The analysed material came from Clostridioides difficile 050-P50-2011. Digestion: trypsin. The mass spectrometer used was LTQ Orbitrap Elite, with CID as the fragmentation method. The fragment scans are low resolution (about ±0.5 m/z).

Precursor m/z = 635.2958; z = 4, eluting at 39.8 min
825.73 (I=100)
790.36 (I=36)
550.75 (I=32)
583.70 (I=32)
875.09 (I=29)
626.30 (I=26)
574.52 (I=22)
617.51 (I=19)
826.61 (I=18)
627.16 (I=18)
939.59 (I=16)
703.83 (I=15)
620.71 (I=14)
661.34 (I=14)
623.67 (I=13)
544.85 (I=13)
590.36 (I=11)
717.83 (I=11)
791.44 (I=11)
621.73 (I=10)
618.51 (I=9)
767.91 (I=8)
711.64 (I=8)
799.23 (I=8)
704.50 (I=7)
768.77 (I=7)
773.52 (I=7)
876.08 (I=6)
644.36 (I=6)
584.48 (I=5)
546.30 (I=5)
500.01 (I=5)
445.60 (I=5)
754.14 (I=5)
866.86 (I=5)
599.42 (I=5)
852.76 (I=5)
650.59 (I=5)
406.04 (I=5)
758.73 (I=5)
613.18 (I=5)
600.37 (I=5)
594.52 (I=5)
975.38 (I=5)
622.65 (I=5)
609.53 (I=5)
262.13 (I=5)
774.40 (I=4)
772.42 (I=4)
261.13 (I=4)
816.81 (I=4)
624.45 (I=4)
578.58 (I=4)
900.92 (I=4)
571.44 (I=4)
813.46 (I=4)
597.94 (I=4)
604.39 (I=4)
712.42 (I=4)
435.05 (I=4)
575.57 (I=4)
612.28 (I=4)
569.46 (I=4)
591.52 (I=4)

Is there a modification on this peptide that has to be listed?
None to report.

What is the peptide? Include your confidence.
DKDPIVAAQHDSEQDVEANSQNK
Confidence: 98%

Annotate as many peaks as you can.
* 261.13 = y2
* 590.36 = y5
* 661.34 = y6
* 790.36 = y7
* 703.83 = b13^2+
* 767.91 = b14^2+
* 825.73 = b15^2+
* 550.75 = b15^3+
* 875.09 = b16^2+
* 583.70 = b16^3+
* 939.59 = b17^2+
* 772.42 = y7-H2O
* 591.52 = y5 iso1
* 791.44 = y7 iso1

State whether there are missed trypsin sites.
No cut occurred after K2, so the count is 1.

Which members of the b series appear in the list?
b13, b14, b15, b16 and b17.

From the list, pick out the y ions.
y2, y5, y6 and y7.